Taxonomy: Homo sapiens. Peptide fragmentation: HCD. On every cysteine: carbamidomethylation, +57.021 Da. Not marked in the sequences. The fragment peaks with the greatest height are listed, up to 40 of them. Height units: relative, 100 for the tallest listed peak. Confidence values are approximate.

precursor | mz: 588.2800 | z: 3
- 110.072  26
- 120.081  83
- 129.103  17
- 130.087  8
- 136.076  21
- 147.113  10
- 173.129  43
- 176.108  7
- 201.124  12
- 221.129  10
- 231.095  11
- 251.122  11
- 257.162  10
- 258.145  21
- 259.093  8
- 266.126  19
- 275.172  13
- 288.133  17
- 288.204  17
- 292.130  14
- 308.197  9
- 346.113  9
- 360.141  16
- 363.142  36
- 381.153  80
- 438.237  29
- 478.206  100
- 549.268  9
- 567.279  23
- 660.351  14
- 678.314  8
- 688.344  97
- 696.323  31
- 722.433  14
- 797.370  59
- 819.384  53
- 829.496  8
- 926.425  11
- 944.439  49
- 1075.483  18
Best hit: HQDPPLMFTEEYQK
Reliability: 0.99
Theoretical neutral mass: 1761.8032 Da | Bond coverage: 12 of 13 | Neutral mass: 1761.818 Da | Residues whose order the peaks leave open: H1-Q2
Interpreted peaks:
478.21	b4
688.34	b6
120.08	immonium F
381.15	b3
797.37	y6
819.38	b7
944.44	y7
363.14	b3-H2O
696.32	y5
438.24	y3
110.07	immonium H
567.28	y4
136.08	immonium Y
258.15	y2-NH3
266.13	b2
1075.48	y8
129.10	y1-H2O
288.13	b5(2+)
360.14	int(TEE)
292.13	int(YQ)
660.35	a6
275.17	y2
231.10	b4-NH3(2+)
926.43	y7-H2O
147.11	y1
257.16	y2-H2O
549.27	y4-H2O
308.20	int(PPL)
678.31	y5-H2O
259.09	int(EE)
130.09	y1-NH3